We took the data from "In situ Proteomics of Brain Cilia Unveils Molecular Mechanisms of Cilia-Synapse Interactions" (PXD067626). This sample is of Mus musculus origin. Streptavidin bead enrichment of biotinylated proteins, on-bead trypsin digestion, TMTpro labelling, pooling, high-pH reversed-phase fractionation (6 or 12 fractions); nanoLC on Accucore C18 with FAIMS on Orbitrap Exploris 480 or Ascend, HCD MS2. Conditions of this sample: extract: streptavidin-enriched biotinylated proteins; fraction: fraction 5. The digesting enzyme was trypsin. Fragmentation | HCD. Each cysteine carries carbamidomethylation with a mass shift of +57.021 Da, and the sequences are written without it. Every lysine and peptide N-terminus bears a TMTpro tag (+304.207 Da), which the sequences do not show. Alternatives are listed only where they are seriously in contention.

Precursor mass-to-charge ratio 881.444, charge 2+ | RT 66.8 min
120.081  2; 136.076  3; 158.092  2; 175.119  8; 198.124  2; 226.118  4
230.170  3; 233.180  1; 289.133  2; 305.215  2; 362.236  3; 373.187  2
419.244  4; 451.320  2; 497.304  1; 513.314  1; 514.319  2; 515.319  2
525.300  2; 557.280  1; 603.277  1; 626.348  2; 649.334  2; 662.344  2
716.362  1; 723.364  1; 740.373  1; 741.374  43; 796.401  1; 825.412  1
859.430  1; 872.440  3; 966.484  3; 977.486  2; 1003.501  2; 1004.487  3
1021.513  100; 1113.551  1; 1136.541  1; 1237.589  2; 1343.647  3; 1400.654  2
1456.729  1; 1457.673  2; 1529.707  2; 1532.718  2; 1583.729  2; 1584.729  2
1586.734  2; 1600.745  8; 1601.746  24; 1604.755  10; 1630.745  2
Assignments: [(120.081, "immonium F"), (136.076, "immonium Y"), (158.092, "y_1-NH3"), (175.119, "y_1"), (198.124, "internal-PQ-CO"), (226.118, "internal-PQ"), (289.133, "y_2-NH3"), (305.215, "tag ion"), (362.236, "b_1"), (373.187, "internal-PQF"), (419.244, "y_3"), (497.304, "a_2"), (525.300, "b_2"), (603.277, "internal-PQFTE"), (626.348, "b_3"), (649.334, "y_5"), (716.362, "internal-PQFTEL"), (723.364, "b_4-H2O"), (741.374, "b_4"), (796.401, "y_6"), (872.440, "p-H2O²⁺"), (966.484, "b_6"), (1003.501, "y_8-H2O"), (1004.487, "y_8-NH3"), (1021.513, "y_8"), (1113.551, "b_7"), (1136.541, "y_9"), (1237.589, "y_10"), (1343.647, "b_9"), (1400.654, "y_11"), (1456.729, "b_10")]
ID: GYTDPQFTELMR
Confidence: 0.99
PTMs: only the fixed ones
Chemical formula: C72[13C]7H121N17[15N]2O24S
Theoretical neutral mass: 1760.8728 Da
Bonds covered: 9 of 11
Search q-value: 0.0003
Specificity: one end was not made by the enzyme
Stretches of unproven order: P5-Q6, T8-E9